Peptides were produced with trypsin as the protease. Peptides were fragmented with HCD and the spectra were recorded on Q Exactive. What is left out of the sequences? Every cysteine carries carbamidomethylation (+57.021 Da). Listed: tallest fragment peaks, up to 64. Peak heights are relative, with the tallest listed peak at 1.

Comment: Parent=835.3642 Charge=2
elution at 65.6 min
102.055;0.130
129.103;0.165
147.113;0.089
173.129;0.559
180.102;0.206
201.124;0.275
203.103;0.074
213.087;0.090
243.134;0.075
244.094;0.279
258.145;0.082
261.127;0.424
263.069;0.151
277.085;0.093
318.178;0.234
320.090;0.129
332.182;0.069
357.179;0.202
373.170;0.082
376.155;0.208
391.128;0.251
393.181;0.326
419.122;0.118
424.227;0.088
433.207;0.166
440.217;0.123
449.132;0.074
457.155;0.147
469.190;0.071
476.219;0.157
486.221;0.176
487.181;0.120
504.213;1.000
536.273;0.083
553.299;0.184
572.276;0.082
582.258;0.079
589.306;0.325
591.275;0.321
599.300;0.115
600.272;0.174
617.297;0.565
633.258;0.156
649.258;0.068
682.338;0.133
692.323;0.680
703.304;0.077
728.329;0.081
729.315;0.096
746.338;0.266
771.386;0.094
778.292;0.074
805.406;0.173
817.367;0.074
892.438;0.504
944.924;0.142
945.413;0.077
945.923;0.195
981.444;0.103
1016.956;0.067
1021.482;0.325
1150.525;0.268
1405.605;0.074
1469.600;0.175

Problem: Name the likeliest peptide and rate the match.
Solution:
1. SLGDM(ox)EESITSADGNK | high, 99%

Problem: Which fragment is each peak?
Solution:
Imm-E 102.06
y1-18 129.10
y1 147.11
a2 173.13
b2 201.12
internal ADG 244.09
b3 258.15
y3 318.18
internal GDM(ox) 320.09
b4 373.17
y4 433.21
internal GDM(ox)E 449.13
y6 591.28
y7 692.32
b7 778.29
y8 805.41
y9 892.44
y10 1021.48
y11 1150.53
y14-64 1405.61
y14 1469.60

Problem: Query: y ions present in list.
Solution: y1, y3, y4, y6, y7, y8, y9, y10, y11 and y14.

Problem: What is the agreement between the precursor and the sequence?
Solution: The calculated m/z is 835.3647, so the error is -0.6 ppm.

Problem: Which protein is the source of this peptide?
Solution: Family with sequence similarity 98 member B (FAM98B, A0A8V0ZS11, Gallus gallus), residues 59 to 74.